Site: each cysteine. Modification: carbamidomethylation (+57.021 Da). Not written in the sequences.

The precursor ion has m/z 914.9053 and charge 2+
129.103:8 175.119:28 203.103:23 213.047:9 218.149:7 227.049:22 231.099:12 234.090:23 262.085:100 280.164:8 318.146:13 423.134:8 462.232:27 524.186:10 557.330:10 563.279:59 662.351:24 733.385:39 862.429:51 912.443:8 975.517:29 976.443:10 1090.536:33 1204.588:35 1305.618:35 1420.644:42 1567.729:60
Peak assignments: b2 at 262.085 | y14 at 1567.729 | y5 at 563.279 | y8 at 862.429 | y13 at 1420.644 | y7 at 733.385 | y12 at 1305.618 | y11 at 1204.588 | y10 at 1090.536 | y9 at 975.517 | y1 at 175.119 | y4 at 462.232 | y6 at 662.351 | a2 at 234.090 | internal TE-CO at 203.103 | internal TE at 231.099 | b4 at 524.186 | internal CFD at 423.134
Putative IDs: {"TCFDTNDLEAVTGTER": "99%"}
Modified residues: only the fixed ones
Molecular formula: C74H117N21O31S
Calculated monoisotopic mass: 1827.7945 Da
Error: +0.8 ppm
Backbone bonds with an ion: 12 of 15
Stretches of unproven order: T1-C2, G13-E15

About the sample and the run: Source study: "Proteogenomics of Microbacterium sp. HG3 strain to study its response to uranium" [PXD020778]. Species of origin: Microbacterium sp. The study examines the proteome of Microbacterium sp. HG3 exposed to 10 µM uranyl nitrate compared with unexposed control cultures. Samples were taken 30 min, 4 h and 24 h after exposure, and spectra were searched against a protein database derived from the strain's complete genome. Sample details: strain: HG3. Cleaved with trypsin. Instrument of acquisition: Q Exactive HF.